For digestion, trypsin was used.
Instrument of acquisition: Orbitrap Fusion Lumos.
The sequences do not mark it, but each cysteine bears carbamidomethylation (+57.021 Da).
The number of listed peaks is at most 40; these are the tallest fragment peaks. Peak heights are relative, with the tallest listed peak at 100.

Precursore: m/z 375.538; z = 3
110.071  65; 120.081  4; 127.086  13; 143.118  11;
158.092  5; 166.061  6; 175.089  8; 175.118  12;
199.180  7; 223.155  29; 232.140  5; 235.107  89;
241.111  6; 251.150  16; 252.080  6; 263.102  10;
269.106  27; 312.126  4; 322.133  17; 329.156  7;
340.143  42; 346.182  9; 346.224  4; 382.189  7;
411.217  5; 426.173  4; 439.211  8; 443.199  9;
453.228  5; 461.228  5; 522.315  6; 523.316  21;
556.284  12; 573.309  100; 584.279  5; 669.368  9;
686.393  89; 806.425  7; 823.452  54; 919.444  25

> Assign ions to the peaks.
175.118 y1, 232.140 y2, 346.182 y3, 573.309 y5, 686.393 y6, 823.452 y7, 439.211 b4, 158.092 y1-NH3, 329.156 y3-NH3, 443.199 y4-NH3, 556.284 y5-NH3, 669.368 y6-NH3, 806.425 y7-NH3, 143.118 a2, 411.217 a4, 223.155 HI-CO internal, 241.111 MH-CO internal, 251.150 HI internal, 269.106 MH internal, 340.143 AMH internal, 382.189 MHI internal, 453.228 AMHI internal, 110.071 H immonium

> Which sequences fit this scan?
VAMHILNNGR
Confidence in the match: high

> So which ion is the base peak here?
Peak m/z 573.309 -> y5: the last 5 residues (LNNGR), charge 1+.

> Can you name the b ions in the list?
b4.